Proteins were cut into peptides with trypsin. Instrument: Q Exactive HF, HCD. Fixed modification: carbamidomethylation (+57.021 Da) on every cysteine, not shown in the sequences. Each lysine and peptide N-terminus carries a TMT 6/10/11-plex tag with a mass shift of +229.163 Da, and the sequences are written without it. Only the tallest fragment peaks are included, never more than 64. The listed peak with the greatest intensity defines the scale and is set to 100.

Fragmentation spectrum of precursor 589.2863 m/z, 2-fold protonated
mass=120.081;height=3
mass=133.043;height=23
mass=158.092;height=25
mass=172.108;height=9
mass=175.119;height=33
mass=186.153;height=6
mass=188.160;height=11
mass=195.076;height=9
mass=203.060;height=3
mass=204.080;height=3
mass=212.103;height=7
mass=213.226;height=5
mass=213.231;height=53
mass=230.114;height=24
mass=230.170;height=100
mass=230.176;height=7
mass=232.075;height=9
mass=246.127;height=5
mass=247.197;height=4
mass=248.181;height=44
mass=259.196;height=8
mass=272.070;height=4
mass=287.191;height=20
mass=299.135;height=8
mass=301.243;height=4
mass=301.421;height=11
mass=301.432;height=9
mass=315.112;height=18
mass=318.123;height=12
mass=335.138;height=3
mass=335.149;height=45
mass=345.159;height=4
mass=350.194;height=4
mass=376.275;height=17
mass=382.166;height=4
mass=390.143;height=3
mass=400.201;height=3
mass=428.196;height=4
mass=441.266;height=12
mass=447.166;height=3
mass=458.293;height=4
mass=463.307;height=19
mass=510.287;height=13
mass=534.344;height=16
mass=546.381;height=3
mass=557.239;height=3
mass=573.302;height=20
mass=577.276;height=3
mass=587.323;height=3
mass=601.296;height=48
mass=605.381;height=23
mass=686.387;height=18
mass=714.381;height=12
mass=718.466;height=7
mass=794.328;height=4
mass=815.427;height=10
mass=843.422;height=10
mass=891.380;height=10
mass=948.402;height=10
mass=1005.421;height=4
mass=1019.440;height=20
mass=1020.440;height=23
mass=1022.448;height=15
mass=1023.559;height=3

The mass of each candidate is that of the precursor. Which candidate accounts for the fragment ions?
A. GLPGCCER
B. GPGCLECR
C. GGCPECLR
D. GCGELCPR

Final answer: B, GPGCLECR. The b and y ions that match come to 4 for A, 10 for B, 5 for C and 3 for D.

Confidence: 99%
Ions assigned:
133.043: imm(C(cam))
158.092: y(1)-NH3
175.119: y(1)
230.170: tag ion
259.196: a(1)
287.191: b(1)
315.112: int(PGC)
318.123: y(2)-NH3
335.149: y(2)
428.196: int(PGCL)
441.266: b(3)
447.166: y(3)-NH3
557.239: int(PGCLE)
573.302: a(4)
577.276: y(4)
601.296: b(4)
686.387: a(5)
714.381: b(5)
794.328: y(6)
815.427: a(6)
843.422: b(6)
891.380: y(7)